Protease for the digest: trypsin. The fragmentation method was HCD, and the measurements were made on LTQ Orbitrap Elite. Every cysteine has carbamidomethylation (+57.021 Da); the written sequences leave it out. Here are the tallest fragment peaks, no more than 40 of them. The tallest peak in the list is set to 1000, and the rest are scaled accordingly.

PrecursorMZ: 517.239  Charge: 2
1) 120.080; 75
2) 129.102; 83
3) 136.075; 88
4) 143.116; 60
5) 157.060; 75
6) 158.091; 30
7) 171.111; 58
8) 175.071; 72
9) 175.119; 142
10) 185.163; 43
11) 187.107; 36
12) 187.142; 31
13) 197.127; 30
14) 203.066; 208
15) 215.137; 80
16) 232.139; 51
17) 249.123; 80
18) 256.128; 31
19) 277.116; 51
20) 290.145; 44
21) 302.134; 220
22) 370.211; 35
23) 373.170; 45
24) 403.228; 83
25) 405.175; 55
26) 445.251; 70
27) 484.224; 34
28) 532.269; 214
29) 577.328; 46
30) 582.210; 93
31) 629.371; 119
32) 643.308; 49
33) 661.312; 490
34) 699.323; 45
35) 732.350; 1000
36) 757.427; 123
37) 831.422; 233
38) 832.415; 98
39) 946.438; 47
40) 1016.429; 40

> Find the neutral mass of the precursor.
1032.463 Da, which is the difference m/z − 1.00728 multiplied by 2.

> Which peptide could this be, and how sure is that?
SDVAEELDR, probability 0.90

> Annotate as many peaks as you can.
  175.119 y1
  290.145 y2
  403.228 y3
  532.269 y4
  661.312 y5
  732.350 y6
  831.422 y7
  946.438 y8
  203.066 b2
  302.134 b3
  373.170 b4
  158.091 y1-NH3
  643.308 y5-H2O
  175.071 a2
  143.116 internal VA-CO
  171.111 internal VA

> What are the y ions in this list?
y1, y2, y3, y4, y5, y6, y7 and y8.

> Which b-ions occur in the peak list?
b2, b3 and b4.

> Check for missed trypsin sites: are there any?
No site was missed.

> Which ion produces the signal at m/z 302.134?
m/z 302.134 is assigned as b3, that is, the first 3 residues (SDV), charge 1+.